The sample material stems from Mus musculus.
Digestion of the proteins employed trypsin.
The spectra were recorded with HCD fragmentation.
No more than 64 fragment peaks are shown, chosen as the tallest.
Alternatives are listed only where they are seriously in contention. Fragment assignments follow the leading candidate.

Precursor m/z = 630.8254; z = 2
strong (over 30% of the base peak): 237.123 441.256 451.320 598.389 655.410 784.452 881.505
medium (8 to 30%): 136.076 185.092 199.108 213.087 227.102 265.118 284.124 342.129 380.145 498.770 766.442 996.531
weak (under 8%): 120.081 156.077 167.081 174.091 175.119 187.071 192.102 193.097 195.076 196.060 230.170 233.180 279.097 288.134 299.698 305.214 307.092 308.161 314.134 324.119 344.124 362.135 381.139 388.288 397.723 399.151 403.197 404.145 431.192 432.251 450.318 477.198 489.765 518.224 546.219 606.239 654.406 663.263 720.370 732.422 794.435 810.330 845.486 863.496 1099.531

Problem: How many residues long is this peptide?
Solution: 8 residues in total.

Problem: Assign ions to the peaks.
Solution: 451.320 y1 +K(tmtpro) | 598.389 y2 +F | 655.410 y3 +G | 784.452 y4 +E | 881.505 y5 +P | 441.256 y5^2+ | 996.531 y6 +D | 498.770 y6^2+ | 265.118 b2 +TY | 380.145 b3 +D | 477.198 b4 +P | 606.239 b5 +E | 663.263 b6 +G | 810.330 b7 +F | 766.442 y4-18 | 863.496 y5-18 | 432.251 y5-18^2+ | 489.765 y6-18^2+ | 362.135 b3-18 | 237.123 a2 | 185.092 internal-DP-28 | 187.071 internal-EG | 199.108 internal-PE-28 | 213.087 internal-DP | 227.102 internal-PE | 279.097 internal-YD | 284.124 internal-PEG | 324.119 internal-DPE-18 | 342.129 internal-DPE | 399.151 internal-DPEG | 431.192 internal-PEGF | 120.081 Imm-F | 136.076 Imm-Y | 305.214 cleaved tag

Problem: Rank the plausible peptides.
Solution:
- TYDPEGFK(tmtpro)	firm, 99%

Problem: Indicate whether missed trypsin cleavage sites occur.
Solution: It has none.

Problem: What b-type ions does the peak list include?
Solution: b2, b3, b4, b5, b6 and b7.

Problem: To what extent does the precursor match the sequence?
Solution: The theoretical m/z is 630.8252, which gives an error of +0.3 ppm.

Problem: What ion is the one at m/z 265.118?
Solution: The peak at m/z 265.118 belongs to b2, i.e. the first 2 residues (TY), charge 1+.